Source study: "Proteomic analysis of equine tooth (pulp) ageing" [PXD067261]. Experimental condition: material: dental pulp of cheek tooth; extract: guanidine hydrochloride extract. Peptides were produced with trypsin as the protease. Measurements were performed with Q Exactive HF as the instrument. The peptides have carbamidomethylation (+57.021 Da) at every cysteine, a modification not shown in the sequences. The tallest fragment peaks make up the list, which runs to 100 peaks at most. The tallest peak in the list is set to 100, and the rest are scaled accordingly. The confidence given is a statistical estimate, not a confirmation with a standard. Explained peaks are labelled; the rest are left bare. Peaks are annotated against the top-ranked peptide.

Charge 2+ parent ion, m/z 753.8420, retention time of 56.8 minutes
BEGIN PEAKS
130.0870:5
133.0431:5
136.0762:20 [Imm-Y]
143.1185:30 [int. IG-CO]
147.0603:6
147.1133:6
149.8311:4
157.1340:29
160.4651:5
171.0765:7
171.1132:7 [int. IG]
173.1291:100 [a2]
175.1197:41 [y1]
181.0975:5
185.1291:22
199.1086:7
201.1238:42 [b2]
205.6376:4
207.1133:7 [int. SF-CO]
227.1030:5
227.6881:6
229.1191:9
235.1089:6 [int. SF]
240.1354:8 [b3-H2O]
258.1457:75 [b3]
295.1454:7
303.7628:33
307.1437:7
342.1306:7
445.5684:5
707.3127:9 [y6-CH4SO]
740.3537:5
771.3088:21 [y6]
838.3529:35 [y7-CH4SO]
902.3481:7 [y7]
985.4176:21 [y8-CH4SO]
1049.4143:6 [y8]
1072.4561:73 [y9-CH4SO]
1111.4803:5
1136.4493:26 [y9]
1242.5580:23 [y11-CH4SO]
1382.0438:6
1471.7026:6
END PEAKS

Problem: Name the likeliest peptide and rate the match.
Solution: SIGISFMGNYM(+15.99)DR
Certainty: high
Also possible: -